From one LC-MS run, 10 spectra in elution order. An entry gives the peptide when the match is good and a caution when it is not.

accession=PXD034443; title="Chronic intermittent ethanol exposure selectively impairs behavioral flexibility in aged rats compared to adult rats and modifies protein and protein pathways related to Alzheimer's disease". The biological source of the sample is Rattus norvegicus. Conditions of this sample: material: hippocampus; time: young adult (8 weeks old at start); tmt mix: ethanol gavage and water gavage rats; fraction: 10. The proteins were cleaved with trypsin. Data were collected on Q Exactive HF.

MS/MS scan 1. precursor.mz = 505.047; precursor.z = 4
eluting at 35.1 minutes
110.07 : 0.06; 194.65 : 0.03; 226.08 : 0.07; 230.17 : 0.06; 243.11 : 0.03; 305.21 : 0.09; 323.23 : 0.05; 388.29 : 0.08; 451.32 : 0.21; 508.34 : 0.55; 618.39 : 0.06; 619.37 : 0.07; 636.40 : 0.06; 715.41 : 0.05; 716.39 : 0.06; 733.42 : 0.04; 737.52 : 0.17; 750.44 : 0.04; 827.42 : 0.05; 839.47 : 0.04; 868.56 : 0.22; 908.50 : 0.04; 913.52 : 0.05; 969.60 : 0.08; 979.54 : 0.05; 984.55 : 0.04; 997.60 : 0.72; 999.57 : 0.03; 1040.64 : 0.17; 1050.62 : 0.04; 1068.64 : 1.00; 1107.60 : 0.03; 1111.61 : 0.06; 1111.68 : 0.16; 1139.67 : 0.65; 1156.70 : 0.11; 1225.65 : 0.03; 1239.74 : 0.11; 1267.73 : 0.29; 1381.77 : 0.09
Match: [+304.2071]-K[+304.2071]MEAAQNQGK[+304.2071]
Estimated confidence: very high
Protein: Ribosome-binding protein 1 (Rrbp1, F1M853) | Location: 541-550 | Organism: Rattus norvegicus
Labelled peaks:
243.11 → int(QN)
305.21 → intact tag
451.32 → y1
508.34 → y2
618.39 → y3-H2O
619.37 → y3-NH3
636.40 → y3
733.42 → y4-NH3
737.52 → b1
750.44 → y4
868.56 → b2
969.60 → a3
997.60 → b3
1040.64 → a4
1050.62 → b4-H2O
1068.64 → b4
1111.68 → a5
1139.67 → b5
1239.74 → a6
1267.73 → b6
1381.77 → b7

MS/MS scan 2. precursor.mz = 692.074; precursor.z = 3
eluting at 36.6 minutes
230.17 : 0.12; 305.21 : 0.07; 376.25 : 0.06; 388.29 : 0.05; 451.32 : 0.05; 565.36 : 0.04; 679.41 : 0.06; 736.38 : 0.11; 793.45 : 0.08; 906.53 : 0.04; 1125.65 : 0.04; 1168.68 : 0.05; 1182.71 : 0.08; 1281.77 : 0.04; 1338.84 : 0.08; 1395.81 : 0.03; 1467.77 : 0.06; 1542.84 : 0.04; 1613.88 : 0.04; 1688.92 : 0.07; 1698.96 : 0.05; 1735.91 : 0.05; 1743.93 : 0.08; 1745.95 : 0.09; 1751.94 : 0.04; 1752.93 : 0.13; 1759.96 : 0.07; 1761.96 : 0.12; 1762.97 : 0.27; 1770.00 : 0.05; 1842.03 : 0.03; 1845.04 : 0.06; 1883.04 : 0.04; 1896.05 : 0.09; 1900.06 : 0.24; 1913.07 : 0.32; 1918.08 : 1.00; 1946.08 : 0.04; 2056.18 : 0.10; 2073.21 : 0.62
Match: [+304.2071]-ATSGDK[+304.2071]LNNNK[+304.2071]
Estimated confidence: high
Protein: Disintegrin and metalloproteinase domain-containing protein 10 (Adam10, Q10743) | Location: 422-432 | Organism: Rattus norvegicus
Labelled peaks:
305.21 → intact tag
376.25 → b1
451.32 → y1
565.36 → y2
679.41 → y3
736.38 → b5
793.45 → y4
906.53 → y5
1168.68 → b6
1281.77 → b7
1338.84 → y6
1395.81 → b8
1698.96 → y10

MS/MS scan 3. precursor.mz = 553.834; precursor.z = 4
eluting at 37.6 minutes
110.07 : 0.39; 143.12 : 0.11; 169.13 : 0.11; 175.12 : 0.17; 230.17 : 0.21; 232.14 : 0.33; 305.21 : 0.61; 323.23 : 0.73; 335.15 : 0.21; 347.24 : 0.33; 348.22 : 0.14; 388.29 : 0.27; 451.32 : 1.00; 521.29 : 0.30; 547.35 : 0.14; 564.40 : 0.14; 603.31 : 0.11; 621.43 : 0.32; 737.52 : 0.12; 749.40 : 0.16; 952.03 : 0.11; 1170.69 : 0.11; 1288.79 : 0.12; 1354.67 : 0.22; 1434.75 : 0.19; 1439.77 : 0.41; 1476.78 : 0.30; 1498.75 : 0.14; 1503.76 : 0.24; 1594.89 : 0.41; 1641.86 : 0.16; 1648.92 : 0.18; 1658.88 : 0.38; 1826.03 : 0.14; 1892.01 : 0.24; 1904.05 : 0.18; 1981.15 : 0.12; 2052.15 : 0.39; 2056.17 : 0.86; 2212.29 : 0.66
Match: [+304.2071]-NK[+304.2071]GPSPVSSEGIK[+304.2071]
Estimated confidence: high
Protein: Solute carrier family 12 member 5 (Slc12a5, Q63633) | Location: 1041-1053 | Organism: Rattus norvegicus
Labelled peaks:
305.21 → intact tag
451.32 → y1
564.40 → y2
621.43 → y3
1288.79 → b7
1648.92 → b11

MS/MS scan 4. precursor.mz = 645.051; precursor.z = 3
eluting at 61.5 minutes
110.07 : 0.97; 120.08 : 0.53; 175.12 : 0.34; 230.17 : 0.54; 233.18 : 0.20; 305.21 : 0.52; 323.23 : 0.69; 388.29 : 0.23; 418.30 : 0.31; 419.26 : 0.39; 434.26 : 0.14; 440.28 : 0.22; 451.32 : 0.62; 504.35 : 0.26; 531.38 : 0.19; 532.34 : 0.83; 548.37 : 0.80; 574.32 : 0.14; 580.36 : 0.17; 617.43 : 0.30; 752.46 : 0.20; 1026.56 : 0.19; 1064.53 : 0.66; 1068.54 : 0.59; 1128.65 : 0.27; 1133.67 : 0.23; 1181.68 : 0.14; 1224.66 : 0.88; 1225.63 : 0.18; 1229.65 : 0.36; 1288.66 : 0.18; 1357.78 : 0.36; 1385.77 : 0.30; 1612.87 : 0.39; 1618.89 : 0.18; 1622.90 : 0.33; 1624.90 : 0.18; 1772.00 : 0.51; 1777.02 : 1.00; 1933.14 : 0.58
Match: [+304.2071]-EK[+304.2071]WEGFPK[+304.2071]
Estimated confidence: very high
Protein: Bifunctional apoptosis regulator (Bfar, Q5PQN2) | Location: 75-82 | Organism: Rattus norvegicus
Labelled peaks:
120.08 → imm(F)
305.21 → intact tag
434.26 → b1
451.32 → y1
548.37 → y2
752.46 → y4
1181.68 → b4
1357.78 → a6
1385.77 → b6
1933.14 → prec

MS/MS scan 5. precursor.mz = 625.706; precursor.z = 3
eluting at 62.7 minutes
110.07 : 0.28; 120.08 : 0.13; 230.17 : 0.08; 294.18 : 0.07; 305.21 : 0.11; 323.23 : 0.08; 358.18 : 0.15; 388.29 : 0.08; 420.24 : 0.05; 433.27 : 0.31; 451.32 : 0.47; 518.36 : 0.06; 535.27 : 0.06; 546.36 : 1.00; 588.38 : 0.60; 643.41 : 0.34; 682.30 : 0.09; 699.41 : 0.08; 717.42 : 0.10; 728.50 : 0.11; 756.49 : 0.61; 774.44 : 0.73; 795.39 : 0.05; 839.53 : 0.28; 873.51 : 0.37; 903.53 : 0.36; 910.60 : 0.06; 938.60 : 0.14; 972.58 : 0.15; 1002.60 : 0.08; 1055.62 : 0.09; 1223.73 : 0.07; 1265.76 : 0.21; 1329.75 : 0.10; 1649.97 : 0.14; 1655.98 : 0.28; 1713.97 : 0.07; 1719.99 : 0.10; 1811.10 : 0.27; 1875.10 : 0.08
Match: [+304.2071]-QLPLM[+15.9949]VVGEHK[+304.2071]
Estimated confidence: very high
Protein: WD repeat domain 47 (Wdr47, G3V9M3) | Location: 887-897 | Organism: Rattus norvegicus
Labelled peaks:
110.07 → imm(H)
305.21 → intact tag
358.18 → int(PLM[+15.9949])
433.27 → b1
451.32 → y1
518.36 → a2
546.36 → b2
588.38 → y2
643.41 → b3
699.41 → y3-H2O
717.42 → y3
728.50 → a4
756.49 → b4
774.44 → y4
839.53 → b5-CH4SO
873.51 → y5
903.53 → b5
938.60 → b6-CH4SO
972.58 → y6
1002.60 → b6
1055.62 → y7-CH4SO
1223.73 → b9-CH4SO
1265.76 → y9-CH4SO
1329.75 → y9
1875.10 → prec

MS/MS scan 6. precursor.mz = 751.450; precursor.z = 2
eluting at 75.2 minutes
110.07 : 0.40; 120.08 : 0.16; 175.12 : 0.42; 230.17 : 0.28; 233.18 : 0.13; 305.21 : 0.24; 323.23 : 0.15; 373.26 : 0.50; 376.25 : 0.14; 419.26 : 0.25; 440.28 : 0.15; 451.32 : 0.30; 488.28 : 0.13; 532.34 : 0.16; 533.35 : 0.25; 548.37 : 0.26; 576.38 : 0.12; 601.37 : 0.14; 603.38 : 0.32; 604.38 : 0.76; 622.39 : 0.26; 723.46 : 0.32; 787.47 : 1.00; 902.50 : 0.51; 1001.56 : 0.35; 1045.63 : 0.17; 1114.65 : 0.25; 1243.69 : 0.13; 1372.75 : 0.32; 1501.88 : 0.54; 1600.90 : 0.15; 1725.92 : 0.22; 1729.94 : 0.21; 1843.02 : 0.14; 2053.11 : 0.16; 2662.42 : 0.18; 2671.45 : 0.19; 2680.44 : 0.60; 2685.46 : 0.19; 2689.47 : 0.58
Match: [+304.2071]-EFPLYPK[+304.2071]
Estimated confidence: low
Labelled peaks:
120.08 → imm(F)
305.21 → intact tag
451.32 → y1
548.37 → y2

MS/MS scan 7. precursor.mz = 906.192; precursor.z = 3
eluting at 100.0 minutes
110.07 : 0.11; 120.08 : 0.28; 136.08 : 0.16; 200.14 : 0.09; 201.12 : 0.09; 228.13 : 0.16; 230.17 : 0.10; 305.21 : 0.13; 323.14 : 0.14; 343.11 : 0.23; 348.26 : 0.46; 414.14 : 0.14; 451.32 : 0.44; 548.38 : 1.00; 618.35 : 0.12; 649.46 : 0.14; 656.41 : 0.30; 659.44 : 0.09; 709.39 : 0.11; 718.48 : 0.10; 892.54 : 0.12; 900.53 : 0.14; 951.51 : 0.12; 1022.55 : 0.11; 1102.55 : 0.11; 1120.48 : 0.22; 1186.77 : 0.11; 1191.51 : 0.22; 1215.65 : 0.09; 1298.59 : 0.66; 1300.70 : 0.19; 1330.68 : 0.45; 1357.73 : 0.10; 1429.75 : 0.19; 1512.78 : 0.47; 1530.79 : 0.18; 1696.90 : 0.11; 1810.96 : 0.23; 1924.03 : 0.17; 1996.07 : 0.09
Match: [+304.2071]-TLHPFWEDVTPVVELVVK[+304.2071]
Estimated confidence: high
Protein: Protocadherin 17 (Predicted) (Pcdh17, A6HU20) | Location: 647-664 | Organism: Rattus norvegicus
Labelled peaks:
110.07 → imm(H)
120.08 → imm(F)
305.21 → intact tag
451.32 → y1
649.46 → y3
656.41 → b3
900.53 → b5
1186.77 → y8
1215.65 → b7
1330.68 → b8
1429.75 → b9
1512.78 → b10-H2O
1530.79 → b10

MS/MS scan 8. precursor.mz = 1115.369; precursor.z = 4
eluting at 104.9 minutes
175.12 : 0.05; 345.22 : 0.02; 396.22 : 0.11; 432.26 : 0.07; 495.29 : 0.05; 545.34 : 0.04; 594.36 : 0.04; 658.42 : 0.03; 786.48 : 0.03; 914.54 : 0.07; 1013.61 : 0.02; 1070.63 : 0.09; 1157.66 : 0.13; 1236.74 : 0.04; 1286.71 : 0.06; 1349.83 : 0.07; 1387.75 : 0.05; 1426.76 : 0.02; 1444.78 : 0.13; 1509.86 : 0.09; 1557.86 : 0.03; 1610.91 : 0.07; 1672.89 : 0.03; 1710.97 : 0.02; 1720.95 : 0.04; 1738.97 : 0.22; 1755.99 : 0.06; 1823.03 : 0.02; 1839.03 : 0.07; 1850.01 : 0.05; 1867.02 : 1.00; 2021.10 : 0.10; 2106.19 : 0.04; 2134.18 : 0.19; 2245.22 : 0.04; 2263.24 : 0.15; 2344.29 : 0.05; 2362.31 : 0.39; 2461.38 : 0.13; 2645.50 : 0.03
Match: [+304.2071]-QLK[+304.2071]EELC[+57.0215]TQQPGLQVVLAAADLGTESGVQQLLSAVR
Estimated confidence: very high
Protein: Sepiapterin reductase (Spr, P18297) | Location: 50-85 | Organism: Rattus norvegicus
Labelled peaks:
175.12 → y1
345.22 → y3
396.22 → int(QPGL)
432.26 → y4
495.29 → int(PGLQV)
545.34 → y5
594.36 → int(PGLQVV)
658.42 → y6
786.48 → y7
914.54 → y8
1013.61 → y9
1070.63 → y10
1157.66 → y11
1236.74 → b5
1286.71 → y12
1349.83 → b6
1387.75 → y13
1426.76 → y14-H2O
1444.78 → y14
1509.86 → b7
1557.86 → y15
1610.91 → b8
1672.89 → y16
1710.97 → a9
1720.95 → b9-H2O
1738.97 → b9
1839.03 → a10
1850.01 → b10-NH3
1867.02 → b10
2021.10 → b12
2106.19 → a13
2134.18 → b13
2245.22 → b14-NH3
2344.29 → b15-NH3

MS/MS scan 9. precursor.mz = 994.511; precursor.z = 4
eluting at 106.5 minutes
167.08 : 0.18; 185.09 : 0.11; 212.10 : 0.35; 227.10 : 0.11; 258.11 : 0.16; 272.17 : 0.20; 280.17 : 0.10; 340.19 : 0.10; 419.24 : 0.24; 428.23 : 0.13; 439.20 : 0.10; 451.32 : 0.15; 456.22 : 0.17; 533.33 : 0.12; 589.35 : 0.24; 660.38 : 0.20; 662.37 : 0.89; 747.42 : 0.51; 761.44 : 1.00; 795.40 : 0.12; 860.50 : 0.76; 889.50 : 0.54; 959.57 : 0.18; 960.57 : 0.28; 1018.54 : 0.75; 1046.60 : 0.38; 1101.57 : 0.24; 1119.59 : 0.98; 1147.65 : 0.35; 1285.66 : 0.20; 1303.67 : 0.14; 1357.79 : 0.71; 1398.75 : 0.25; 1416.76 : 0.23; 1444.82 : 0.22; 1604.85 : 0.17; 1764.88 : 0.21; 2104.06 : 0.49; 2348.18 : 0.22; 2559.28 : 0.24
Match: [+304.2071]-DLEVQETPSIPNPFPELC[+57.0215]C[+57.0215]SPLTSVLSAGLFPR
Estimated confidence: very high
Protein: Growth factor receptor-bound protein 14 (Grb14, O88900) | Location: 67-99 | Organism: Rattus norvegicus
Labelled peaks:
167.08 → int(PS-H2O)
185.09 → int(PS)
212.10 → int(PN)
227.10 → int(PE)
258.11 → int(QE)
272.17 → y2
340.19 → int(PEL)
419.24 → y3
456.22 → int(PNPF)
533.33 → b2
589.35 → y5
660.38 → y6
662.37 → b3
747.42 → y7
761.44 → b4
860.50 → y8
889.50 → b5
959.57 → y9
1018.54 → b6
1046.60 → y10
1101.57 → b7-H2O
1119.59 → b7
1147.65 → y11
1285.66 → b9-H2O
1303.67 → b9
1357.79 → y13
1398.75 → b10-H2O
1416.76 → b10
1444.82 → y14
1604.85 → y15
1764.88 → y16
2104.06 → y19
2348.18 → y21
2559.28 → y23

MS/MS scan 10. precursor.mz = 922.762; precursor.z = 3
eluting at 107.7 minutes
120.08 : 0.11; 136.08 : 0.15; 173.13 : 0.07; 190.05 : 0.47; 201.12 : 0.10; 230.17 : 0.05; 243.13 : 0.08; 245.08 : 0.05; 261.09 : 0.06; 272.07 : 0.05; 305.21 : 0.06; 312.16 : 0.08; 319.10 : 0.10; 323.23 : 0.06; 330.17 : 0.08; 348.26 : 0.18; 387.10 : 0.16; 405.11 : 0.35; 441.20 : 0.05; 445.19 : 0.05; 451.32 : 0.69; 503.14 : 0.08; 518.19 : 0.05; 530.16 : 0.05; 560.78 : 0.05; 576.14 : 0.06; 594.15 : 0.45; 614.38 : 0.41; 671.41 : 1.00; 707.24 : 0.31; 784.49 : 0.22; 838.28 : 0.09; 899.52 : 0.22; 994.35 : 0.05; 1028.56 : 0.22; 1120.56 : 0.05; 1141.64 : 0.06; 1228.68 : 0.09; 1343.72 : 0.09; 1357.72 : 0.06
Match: [+42.0106]-M[+15.9949]EC[+57.0215]DLMETDILESLEDLGYK[+304.2071]
Estimated confidence: very high
Protein: Protein FAM98A (Fam98a, Q5FWT1) | Location: 1-20 | Organism: Rattus norvegicus
Labelled peaks:
136.08 → imm(Y)
173.13 → int(SL-CO)
190.05 → b1
201.12 → int(SL)
243.13 → int(LE)
245.08 → int(ED)
261.09 → int(ME)
305.21 → intact tag
312.16 → int(TDI-H2O)
319.10 → b2
330.17 → int(TDI)
387.10 → int(EC[+57.0215]D-H2O)
405.11 → int(EC[+57.0215]D)
445.19 → int(SLED)
451.32 → y1
518.19 → int(EC[+57.0215]DL)
530.16 → b4-CH4SO
576.14 → b4-H2O
594.15 → b4
614.38 → y2
671.41 → y3
707.24 → b5
784.49 → y4
838.28 → b6
899.52 → y5
1028.56 → y6
1141.64 → y7
1228.68 → y8
1357.72 → y9